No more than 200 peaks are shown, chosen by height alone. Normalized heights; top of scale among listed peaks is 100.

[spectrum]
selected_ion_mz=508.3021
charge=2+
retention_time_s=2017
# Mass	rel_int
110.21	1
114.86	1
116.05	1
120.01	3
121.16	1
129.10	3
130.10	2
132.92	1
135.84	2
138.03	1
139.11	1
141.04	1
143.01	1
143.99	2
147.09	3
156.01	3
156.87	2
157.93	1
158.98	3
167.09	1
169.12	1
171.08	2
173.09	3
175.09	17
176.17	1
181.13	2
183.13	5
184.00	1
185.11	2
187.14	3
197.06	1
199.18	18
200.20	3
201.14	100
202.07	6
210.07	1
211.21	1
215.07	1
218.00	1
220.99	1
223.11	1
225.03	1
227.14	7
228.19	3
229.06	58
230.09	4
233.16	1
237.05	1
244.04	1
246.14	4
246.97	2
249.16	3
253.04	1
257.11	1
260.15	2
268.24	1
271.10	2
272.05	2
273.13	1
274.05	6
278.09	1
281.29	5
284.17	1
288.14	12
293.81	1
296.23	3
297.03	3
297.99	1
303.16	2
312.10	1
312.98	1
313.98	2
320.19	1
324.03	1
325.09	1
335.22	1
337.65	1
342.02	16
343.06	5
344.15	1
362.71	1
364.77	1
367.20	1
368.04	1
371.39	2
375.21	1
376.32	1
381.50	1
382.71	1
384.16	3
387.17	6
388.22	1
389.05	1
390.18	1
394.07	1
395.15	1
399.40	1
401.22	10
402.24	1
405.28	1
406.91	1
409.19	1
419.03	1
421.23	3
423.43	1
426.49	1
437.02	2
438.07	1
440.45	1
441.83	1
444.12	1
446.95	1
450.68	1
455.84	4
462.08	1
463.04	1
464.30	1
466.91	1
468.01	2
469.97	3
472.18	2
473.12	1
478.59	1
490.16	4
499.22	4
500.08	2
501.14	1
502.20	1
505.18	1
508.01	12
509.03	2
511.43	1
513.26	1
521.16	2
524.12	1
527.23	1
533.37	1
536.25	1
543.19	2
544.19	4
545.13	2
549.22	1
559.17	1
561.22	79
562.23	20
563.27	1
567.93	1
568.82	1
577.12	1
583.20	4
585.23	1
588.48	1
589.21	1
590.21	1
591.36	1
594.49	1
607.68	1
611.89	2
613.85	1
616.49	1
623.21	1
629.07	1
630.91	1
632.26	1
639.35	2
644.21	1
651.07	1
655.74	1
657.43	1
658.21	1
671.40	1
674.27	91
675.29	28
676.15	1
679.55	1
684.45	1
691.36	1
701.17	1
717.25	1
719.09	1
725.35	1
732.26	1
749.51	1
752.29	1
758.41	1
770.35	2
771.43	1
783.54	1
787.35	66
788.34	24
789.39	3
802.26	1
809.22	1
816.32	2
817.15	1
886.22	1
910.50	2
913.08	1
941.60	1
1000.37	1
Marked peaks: [(175.09, "y1"), (288.14, "y2"), (401.22, "y3"), (561.22, "y4"), (281.29, "y4 2+"), (674.27, "y5"), (787.35, "y6"), (229.06, "b2"), (342.02, "b3"), (384.16, "y3-NH3"), (544.19, "y4-NH3"), (770.35, "y6-NH3"), (201.14, "a2"), (499.22, "prec-H2O 2+"), (402.24, "y3 iso1"), (562.23, "y4 iso1"), (675.29, "y5 iso1"), (771.43, "y6-NH3 iso1"), (788.34, "y6 iso1")]
Top hit: DLLLC[Carbamidomethyl]LLR, probability 99%
Modified residues: carbamidomethylation on C5
Molecular formula: C45H82N12O12S
Calculated mass: 1014.5896 Da
Intensity explained: 65%
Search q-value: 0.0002
Source protein: Autophagy-related 1, isoform B (Atg1, Q8MQJ7)
Taxon: Drosophila melanogaster
Measured neutral mass: 1014.590 Da

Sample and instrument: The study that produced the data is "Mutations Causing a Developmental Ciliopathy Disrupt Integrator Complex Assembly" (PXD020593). The study covers Drosophila melanogaster and Homo sapiens. Sample details: strain: S2. The peptides come from proteins digested with trypsin. The instrument was Orbitrap Fusion. Expect fragment mass errors of up to 0.5 m/z.